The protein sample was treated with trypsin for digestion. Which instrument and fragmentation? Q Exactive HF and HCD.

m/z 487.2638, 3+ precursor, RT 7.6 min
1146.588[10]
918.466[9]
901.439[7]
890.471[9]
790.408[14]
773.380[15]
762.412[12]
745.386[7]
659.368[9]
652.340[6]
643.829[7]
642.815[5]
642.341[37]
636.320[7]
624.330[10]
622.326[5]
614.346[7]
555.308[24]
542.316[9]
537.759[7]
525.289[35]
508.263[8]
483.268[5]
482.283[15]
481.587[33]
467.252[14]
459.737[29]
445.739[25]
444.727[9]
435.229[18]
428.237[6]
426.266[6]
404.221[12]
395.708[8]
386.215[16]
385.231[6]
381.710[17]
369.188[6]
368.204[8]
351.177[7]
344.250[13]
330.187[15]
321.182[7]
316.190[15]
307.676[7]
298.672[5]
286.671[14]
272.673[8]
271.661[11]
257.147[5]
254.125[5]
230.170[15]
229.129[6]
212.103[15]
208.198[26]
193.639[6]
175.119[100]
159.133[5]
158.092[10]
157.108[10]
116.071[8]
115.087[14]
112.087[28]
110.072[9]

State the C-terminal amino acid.
Arginine (R).

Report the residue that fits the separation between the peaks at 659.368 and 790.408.
Observed difference: 131.040. Matching residue: methionine (M). Residue mass: 131.040.

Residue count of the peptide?
The peptide has 10 residues.

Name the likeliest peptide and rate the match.
(tmt)-RGESMQPNRR
Certainty: confident
Alternative assignments: none found

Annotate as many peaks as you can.
| m/z | ion |
|---|---|
| 175.119 | y1 |
| 642.341 | b4-17 |
| 525.289 | y4-17 |
| 481.587 | prec-17^3+ |
| 459.737 | b6^2+ |
| 112.087 | immonium R-17 |
| 555.308 | b3-17 |
| 230.170 | whole tag |
| 330.187 | b4^2+ |
| 212.103 | internal-PN |
| 773.380 | b5-17 |
| 286.671 | b3^2+ |
| 790.408 | b5 |
| 762.412 | a5 |
| 271.661 | y4^2+ |
| 157.108 | y1-18 |
| 158.092 | y1-17 |
| 890.471 | a6 |
| 444.727 | y7^2+ |
| 542.316 | y4 |
| 659.368 | b4 |
| 918.466 | b6 |
| 508.263 | b7^2+ |
| 368.204 | internal-PNR |
| 395.708 | b5^2+ |
| 901.439 | b6-17 |
| 537.759 | y9^2+ |
| 321.182 | b4-18^2+ |
| 426.266 | b2-17 |
| 428.237 | y3-17 |
| 193.639 | b1^2+ |

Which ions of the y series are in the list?
y1, y4, y7 and y9.

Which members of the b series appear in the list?
b1, b3, b4, b5, b6 and b7.

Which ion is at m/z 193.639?
m/z 193.639 represents b1^2+, namely the first residue (R), charge 2+.